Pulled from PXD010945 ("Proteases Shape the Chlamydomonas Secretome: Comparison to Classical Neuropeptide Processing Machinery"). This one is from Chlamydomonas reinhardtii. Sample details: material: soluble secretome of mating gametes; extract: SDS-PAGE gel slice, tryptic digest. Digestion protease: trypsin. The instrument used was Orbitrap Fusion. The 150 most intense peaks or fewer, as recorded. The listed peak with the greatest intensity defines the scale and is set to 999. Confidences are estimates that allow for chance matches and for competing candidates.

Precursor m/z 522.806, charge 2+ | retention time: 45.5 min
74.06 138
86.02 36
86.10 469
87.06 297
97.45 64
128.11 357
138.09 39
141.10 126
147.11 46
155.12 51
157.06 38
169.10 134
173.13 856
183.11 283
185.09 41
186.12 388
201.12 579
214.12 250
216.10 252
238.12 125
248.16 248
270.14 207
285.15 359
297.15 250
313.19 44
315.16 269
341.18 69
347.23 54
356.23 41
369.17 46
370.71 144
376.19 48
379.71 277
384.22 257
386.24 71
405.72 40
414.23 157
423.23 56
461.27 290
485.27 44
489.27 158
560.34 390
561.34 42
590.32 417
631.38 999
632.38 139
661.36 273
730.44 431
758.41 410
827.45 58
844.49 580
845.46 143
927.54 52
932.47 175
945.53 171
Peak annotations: y(1) +K = 147.11; y(2) +T = 248.16; y(3) +V = 347.23; y(4) +N = 461.27; y(5) +V = 560.34; y(6) +A = 631.38; y(7) +V = 730.44; y(8) +N = 844.49; y(9) +T = 945.53; b(2) +VT = 201.12; b(3) +N = 315.16; b(5) +VA = 485.27; y(8)-17 = 827.45; b(2)-18 = 183.11; b(3)-18 = 297.15; a(2) = 173.13; int. NV-28 = 186.12; int. NV = 214.12; int. TN = 216.10; int. NVA = 285.15; int. VNV = 313.19; int. NVAV = 384.22; immonium T = 74.06; immonium N = 87.06; y(5) 13C = 561.34; y(6) 13C = 632.38
First choice: VTNVAVNVTK (prob. 0.99)
Modified residues: none | Formula: C45H81N13O15 | Monoisotopic mass: 1043.5975 Da | Matched intensity: 64% | Backbone bonds with an ion: 9 of 9 | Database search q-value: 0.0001 | Source protein: phosphoribosylamine--glycine ligase (CHLRE_18g749497v5, A0A2K3CNK2) | Position in protein: 75-84 | Taxon: Chlamydomonas reinhardtii